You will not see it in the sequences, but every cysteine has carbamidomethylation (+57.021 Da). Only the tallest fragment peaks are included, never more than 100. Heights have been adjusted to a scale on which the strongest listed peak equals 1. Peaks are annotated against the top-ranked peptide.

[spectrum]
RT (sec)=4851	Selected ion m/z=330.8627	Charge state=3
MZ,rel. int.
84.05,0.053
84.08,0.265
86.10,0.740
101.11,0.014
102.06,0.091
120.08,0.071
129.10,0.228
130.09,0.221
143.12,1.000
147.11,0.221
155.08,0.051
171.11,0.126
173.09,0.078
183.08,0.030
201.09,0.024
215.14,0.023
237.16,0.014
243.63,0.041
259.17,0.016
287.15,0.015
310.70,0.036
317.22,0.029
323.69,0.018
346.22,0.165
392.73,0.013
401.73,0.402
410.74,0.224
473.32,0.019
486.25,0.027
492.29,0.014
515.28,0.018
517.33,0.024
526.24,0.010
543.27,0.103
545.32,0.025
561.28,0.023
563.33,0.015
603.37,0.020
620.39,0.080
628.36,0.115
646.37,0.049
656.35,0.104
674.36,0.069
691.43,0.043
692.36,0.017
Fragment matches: y1 +K (147.11), y3 +GL (317.22), y4 +R (473.32), y4 2+ (237.16), y5 +F (620.39), y5 2+ (310.70), y6 +A (691.43), y6 2+ (346.22), y7 2+ +E (410.74), b2 +GL (171.11), b6 (674.36), y1-H2O (129.10), y1-NH3 (130.09), y5-NH3 (603.37), y7-H2O 2+ (401.73), b6-H2O (656.35), a2 (143.12), a6 (646.37), int EA-CO (173.09), int EA-H2O (183.08), int EA (201.09), E-H2O immonium (84.05), K-NH3 immonium (84.08), L/I immonium (86.10), K immonium (101.11), E immonium (102.06), F immonium (120.08)
Rank 1: GLEAFRGLK
Estimated confidence: 99%
PTMs: none
Theoretical neutral mass: 989.5658 Da
Matched intensity: 89%
From protein: Hydroxymethylglutaryl-CoA synthase, mitochondrial (Hmgcs2, P54869)
Protein's organism: Mus musculus
Neutral mass: 989.566 Da
Stretches of unproven order: G1-L2, G7-L8

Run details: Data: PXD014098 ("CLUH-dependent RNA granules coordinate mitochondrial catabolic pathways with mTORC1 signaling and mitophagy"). The sample material stems from Mus musculus. Experimental condition: material: primary hepatocytes; genotype: liver-specific Cluh knockout. Protein digestion was performed with trypsin. Precursors were fragmented using HCD; instrument: Q Exactive.